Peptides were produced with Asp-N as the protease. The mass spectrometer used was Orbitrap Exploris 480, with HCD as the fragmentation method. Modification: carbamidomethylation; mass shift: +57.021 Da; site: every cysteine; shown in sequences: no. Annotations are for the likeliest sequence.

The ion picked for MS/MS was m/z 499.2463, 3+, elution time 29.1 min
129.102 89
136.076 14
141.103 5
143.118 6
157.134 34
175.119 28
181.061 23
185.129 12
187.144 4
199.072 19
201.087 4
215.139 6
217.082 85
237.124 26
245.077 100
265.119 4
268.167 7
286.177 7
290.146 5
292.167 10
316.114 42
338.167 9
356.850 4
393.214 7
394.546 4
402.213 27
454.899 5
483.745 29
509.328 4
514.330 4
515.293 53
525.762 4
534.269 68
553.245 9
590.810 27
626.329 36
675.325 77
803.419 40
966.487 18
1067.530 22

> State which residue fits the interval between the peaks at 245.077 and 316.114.
The spacing comes out at 71.037. That corresponds to alanine (A), residue mass 71.037.

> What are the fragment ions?
| m/z | ion |
|---|---|
| 175.119 | y1 +R |
| 290.146 | y2 +D |
| 515.293 | y4 +PK |
| 675.325 | y5 +C |
| 338.167 | y5²⁺ |
| 803.419 | y6 +K |
| 402.213 | y6²⁺ |
| 966.487 | y7 +Y |
| 483.745 | y7²⁺ |
| 1067.530 | y8 +T |
| 534.269 | y8²⁺ |
| 590.810 | y9²⁺ +I |
| 626.329 | y10²⁺ +A |
| 245.077 | b2 +DE |
| 316.114 | b3 +A |
| 217.082 | a2 |
| 157.134 | int. AI-CO |
| 185.129 | int. AI |
| 187.144 | int. IT-CO |
| 201.087 | int. EA |
| 215.139 | int. IT |
| 237.124 | int. TY-CO |
| 265.119 | int. TY |
| 268.167 | int. AIT-H2O |
| 286.177 | int. AIT |
| 292.167 | int. YK |
| 393.214 | int. TYK |
| 553.245 | int. TYKC |
| 136.076 | immonium Y |

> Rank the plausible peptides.
* DEAITYKCPKDR [firm, 99%]

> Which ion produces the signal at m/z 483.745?
m/z 483.745, ion y7²⁺, the last 7 residues (YKCPKDR), charge 2+.

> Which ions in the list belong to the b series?
b2 and b3.

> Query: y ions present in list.
y1, y2, y4, y5, y6, y7, y8, y9 and y10.

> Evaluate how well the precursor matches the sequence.
Error in ppm: +2.3 (calculated m/z 499.2452).